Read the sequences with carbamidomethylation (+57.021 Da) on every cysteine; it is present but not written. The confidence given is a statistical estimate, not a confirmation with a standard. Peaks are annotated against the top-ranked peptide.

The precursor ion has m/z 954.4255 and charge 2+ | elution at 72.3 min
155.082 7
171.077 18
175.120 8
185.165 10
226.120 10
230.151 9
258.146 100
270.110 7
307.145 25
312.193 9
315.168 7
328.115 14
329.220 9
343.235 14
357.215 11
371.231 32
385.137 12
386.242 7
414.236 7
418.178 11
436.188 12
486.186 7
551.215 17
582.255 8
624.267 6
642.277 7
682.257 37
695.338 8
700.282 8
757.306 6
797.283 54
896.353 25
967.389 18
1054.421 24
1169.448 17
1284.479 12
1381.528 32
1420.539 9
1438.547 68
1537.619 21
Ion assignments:
307.145 y2 +CK
436.188 y3 +E
551.215 y4 +D
682.257 y5 +M
797.283 y6 +D
896.353 y7 +V
967.389 y8 +A
1054.421 y9 +S
1169.448 y10 +D
1284.479 y11 +D
1381.528 y12 +P
1438.547 y13 +G
1537.619 y14 +V
258.146 b3 +SGI
371.231 b4 +I
418.178 y3-H2O
1420.539 y13-H2O
230.151 a3
343.235 a4
155.082 int GP
270.110 int GPD
328.115 int PDD
385.137 int GPDD
486.186 int PDDSA
Call: SGIIVGPDDSAVDMDECK
Certainty: 99%
PTMs: only the fixed ones
Theoretical neutral mass: 1906.8288 Da
Error: +4.0 ppm
Bonds covered: 14 of 17
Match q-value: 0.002
Source protein: Fibrillin-1 (FBN1, P35555)
Neutral mass: 1906.836 Da

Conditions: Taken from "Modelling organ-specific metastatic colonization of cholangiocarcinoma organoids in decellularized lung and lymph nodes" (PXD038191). Material from Homo sapiens was analysed. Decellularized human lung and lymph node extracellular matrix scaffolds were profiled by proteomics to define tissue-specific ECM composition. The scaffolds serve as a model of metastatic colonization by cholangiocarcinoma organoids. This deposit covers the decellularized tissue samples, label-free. Recorded for this sample: material: decellularized lung tissue. For digestion, trypsin was used. For these measurements the instrument was Orbitrap Fusion Lumos and fragmentation was done by HCD.